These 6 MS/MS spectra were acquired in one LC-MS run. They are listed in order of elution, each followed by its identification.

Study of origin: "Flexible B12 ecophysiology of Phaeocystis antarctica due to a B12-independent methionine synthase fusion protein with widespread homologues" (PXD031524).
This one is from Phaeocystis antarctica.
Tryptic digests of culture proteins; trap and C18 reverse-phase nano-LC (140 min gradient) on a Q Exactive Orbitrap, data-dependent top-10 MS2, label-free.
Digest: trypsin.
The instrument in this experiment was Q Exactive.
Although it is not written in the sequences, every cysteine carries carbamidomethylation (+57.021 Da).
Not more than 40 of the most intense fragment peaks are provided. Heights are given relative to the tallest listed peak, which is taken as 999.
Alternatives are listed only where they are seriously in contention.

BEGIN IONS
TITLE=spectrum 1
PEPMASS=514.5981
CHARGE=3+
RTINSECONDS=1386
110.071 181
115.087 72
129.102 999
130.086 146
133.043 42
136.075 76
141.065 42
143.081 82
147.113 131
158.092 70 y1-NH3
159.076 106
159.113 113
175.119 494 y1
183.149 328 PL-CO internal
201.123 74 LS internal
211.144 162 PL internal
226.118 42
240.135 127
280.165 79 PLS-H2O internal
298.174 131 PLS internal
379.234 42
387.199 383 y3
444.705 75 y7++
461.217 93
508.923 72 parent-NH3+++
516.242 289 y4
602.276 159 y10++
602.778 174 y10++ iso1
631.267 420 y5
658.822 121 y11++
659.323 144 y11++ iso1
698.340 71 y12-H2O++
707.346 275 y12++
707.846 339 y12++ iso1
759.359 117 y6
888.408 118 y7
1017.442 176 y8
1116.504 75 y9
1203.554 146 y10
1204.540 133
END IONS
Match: KPLSVEEKDEPDR
ID confidence: very high
Chemical formula: C65H108N18O25 | Intensity explained: 65% | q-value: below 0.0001 | Protein match: Histidinol-phosphatase (PANT1444_LOCUS5905, A0A7S0E9V4) | Organism: Phaeocystis antarctica | Precursor neutral mass: 1540.772 Da

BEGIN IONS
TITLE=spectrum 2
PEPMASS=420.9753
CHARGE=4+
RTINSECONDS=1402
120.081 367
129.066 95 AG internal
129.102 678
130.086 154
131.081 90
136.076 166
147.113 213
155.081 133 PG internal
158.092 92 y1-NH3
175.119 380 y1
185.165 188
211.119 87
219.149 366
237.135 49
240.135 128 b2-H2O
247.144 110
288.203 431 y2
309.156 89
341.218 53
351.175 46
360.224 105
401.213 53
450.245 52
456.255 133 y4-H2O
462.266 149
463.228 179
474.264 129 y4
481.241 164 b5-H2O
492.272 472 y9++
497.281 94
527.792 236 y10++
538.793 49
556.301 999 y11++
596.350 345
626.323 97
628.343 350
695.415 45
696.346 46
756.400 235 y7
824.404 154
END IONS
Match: EKPGSAGAARPNAGELR
ID confidence: high
Chemical formula: C69H117N25O24 | Intensity explained: 45% | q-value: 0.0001 | Protein match: Translation initiation factor IF-2, chloroplastic (PANT1444_LOCUS15915, A0A7S0F1A9) | Organism: Phaeocystis antarctica | Precursor neutral mass: 1679.872 Da

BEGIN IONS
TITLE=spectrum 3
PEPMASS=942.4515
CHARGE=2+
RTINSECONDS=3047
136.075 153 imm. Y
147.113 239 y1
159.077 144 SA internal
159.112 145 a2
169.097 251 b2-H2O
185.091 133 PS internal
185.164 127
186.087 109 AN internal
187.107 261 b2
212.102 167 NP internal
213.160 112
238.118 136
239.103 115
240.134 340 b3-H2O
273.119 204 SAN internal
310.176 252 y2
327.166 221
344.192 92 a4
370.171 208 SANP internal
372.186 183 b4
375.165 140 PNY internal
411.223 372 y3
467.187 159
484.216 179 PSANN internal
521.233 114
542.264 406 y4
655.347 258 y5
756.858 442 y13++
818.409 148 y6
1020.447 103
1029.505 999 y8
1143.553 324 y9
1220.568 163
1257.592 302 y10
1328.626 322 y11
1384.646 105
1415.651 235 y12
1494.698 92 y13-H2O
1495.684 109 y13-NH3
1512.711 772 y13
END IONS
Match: VSANPSANNPNYLMTYK
ID confidence: very high
Chemical formula: C82H126N22O27S | Intensity explained: 85% | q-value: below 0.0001 | Precursor neutral mass: 1882.888 Da

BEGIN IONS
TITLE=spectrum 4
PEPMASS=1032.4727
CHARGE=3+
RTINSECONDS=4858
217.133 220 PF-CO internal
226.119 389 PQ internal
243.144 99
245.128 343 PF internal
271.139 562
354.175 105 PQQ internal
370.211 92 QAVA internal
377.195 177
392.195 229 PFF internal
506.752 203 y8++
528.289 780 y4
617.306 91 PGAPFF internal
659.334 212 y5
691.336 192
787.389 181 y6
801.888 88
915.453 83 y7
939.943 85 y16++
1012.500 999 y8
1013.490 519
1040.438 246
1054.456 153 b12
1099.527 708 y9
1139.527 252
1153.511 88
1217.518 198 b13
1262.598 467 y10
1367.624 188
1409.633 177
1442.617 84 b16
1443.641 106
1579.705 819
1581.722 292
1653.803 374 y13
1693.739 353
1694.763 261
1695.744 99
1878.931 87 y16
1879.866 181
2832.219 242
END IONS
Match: GPDGGM(+15.99)PGQAVAYPGAPFFYSPQQMPQQR
ID confidence: high
Chemical formula: C138H199N37O41S2 | Intensity explained: 55% | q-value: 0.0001 | Protein match: Polyadenylate-binding protein (PANT1444_LOCUS11531, A0A7S0ETD6) | Organism: Phaeocystis antarctica | Precursor neutral mass: 3094.396 Da

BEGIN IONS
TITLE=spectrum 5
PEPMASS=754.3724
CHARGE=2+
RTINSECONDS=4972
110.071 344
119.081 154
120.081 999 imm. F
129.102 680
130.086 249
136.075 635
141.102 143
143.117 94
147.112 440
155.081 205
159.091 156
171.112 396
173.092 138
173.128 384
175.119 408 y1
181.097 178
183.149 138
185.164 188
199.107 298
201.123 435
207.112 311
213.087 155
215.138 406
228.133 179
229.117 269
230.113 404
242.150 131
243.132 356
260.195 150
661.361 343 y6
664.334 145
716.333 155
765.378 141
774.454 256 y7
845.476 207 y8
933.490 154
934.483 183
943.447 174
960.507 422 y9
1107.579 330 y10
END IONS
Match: DSPTFDALNALTSR
ID confidence: high
Chemical formula: C64H102N18O24 | Intensity explained: 26% | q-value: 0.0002 | Precursor neutral mass: 1506.730 Da

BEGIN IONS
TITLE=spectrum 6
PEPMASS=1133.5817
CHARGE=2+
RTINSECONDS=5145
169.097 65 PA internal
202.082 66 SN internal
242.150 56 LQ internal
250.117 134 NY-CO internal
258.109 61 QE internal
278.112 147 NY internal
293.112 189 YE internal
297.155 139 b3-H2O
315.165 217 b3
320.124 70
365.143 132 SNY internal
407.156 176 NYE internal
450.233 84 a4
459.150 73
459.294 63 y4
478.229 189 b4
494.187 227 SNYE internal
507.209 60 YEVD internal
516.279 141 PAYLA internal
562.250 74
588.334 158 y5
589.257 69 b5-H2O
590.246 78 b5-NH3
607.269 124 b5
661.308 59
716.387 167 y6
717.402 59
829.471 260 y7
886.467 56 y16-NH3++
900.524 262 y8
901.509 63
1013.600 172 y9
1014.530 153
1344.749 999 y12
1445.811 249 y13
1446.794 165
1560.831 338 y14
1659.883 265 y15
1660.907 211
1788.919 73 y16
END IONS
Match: LSNYEVDTPAYLALQEQIAK
ID confidence: very high
Chemical formula: C102H160N24O34 | Intensity explained: 85% | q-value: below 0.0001 | Protein match: Photosystem I reaction center subunit III (psaF, G9FID6) | Organism: Phaeocystis antarctica | Precursor neutral mass: 2265.149 Da